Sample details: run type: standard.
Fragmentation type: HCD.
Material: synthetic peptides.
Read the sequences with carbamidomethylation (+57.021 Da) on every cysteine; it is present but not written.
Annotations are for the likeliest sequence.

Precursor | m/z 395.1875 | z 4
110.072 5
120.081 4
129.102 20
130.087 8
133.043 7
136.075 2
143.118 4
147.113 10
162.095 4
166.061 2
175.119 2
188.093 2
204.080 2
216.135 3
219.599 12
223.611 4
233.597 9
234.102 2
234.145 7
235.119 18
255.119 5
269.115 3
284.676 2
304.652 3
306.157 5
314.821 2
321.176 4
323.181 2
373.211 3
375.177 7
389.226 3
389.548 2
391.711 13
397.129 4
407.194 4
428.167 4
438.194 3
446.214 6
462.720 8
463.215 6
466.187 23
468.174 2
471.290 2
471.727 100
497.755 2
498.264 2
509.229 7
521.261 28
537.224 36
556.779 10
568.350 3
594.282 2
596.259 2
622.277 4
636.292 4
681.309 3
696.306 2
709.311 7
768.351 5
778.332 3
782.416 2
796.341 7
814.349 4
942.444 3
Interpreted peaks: y1 at 147.11, y2 at 234.15, y3 at 321.18, y7 at 782.42, y7++ at 391.71, y8 at 942.44, y8++ at 471.73, y8+++ at 314.82, y9++ at 521.26, y10++ at 556.78, b2 at 235.12, b3 at 306.16, b4 at 466.19, b4++ at 233.60, b5 at 537.22, b5++ at 269.12, b6 at 636.29, y1-H2O at 129.10, y1-NH3 at 130.09, y2-H2O at 216.14, y8-H2O++ at 462.72, y8-NH3++ at 463.22, a4 at 438.19, a5 at 509.23, H immonium at 110.07, F immonium at 120.08, C(cam) immonium at 133.04
Match: PHACAVCARSFSSK
Est. probability: 99%
Other contenders: n/a
Mods: only the fixed ones
Calculated monoisotopic mass: 1576.7239 Da
Precursor neutral mass: 1576.721 Da
Order not shown by the fragments: P1-H2, A8-F11